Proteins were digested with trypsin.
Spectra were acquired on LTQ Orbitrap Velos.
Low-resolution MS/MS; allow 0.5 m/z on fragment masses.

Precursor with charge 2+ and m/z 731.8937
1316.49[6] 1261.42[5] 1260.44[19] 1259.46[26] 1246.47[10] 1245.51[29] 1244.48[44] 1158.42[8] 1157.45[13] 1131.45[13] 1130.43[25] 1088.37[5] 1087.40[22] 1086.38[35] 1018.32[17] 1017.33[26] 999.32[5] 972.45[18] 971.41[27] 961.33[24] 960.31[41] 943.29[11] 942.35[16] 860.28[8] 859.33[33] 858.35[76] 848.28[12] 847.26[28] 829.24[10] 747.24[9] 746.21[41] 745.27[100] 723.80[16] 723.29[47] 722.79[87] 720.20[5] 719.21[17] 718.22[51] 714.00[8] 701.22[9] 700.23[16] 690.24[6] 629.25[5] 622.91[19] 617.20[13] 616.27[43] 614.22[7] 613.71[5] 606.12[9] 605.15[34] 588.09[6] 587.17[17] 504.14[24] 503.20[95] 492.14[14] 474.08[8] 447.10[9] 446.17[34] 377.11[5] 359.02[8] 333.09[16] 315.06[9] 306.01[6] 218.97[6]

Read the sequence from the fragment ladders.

The precursor ion (m/z 731.8937, charge 2+) has a neutral mass of 1461.773 Da.

y ladder as read from the C-terminus, with water plus a proton (19.018) as the base:
y(n) 333.09: +314.07 = a gap that may be K/Q + W (this step gives no order)
y(n) 446.17: +113.08 = L/I
y(n) 503.20: +57.03 = G
y(n) 616.27: +113.07 = L/I
y(n) 745.27: +129.00 = E
y(n) 858.35: +113.08 = L/I
y(n) 971.41: +113.06 = L/I
y(n) 1086.38: +114.97 = D
y(n) 1157.45: +71.07 = A
y(n) 1244.48: +87.03 = S
Last y -> MH+ (whole peptide): 218.30 = a gap that may be A + F, or A + M(+15.99), or C + D, or M + S (this step gives no order)

b ladder, starting at 1.007 for a proton, read from the N-terminus:
b2 218.97: +217.96 = a gap that may be A + F, or A + M(+15.99), or C + D, or M + S (this step gives no order)
b3 306.01: +87.04 = S
b4 377.11: +71.10 = A
b5 492.14: +115.03 = D
b6 605.15: +113.01 = L/I
b7 718.22: +113.07 = L/I
b8 847.26: +129.04 = E
b9 960.31: +113.05 = L/I
b10 1017.33: +57.02 = G
b11 1130.43: +113.10 = L/I
b12 1259.46: +129.03 = E
b13 1316.49: +57.03 = G
From the final b ion to the full peptide (MH+, water subtracted): 128.28 = K/Q

Reading, N- to C-terminus: {217.96}SADLLELGLEG(K/Q) (unresolved stretches are given as masses). Leu and Ile weigh the same, so both are written L.

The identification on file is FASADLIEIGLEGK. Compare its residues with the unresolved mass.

217.96 = FA (calculated 218.106)
Its calculated mass is 1461.772 Da, and the precursor gives 1461.773.

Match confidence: almost certain
Assignments:
b2: 218.97
b3: 306.01
y3-H2O: 315.06
y3: 333.09
b4-H2O: 359.02
b4: 377.11
y4: 446.17
y4 M+1: 447.10
b5-H2O: 474.08
b5: 492.14
y5: 503.20
y5 M+1: 504.14
b6-H2O: 587.17
b6: 605.15
b6 M+1: 606.12
y12-H2O^2: 613.71
y6: 616.27
y6 M+1: 617.20
y12^2: 622.91
a7: 690.24
b7-H2O: 700.23
b7-H2O M+1: 701.22
b7: 718.22
b7 M+1: 719.21
p-H2O^2: 722.79
y7: 745.27
y7 M+1: 746.21
b8-H2O: 829.24
b8: 847.26
b8 M+1: 848.28
y8: 858.35
y8 M+1: 859.33
b9-H2O: 942.35
b9-H2O M+1: 943.29
b9: 960.31
b9 M+1: 961.33
y9: 971.41
y9 M+1: 972.45
b10-H2O: 999.32
b10: 1017.33
b10 M+1: 1018.32
y10: 1086.38
y10 M+1: 1087.40
b11: 1130.43
b11 M+1: 1131.45
y11: 1157.45
y11 M+1: 1158.42
y12: 1244.48
y12 M+1: 1245.51
b12: 1259.46
b12 M+1: 1260.44
b13: 1316.49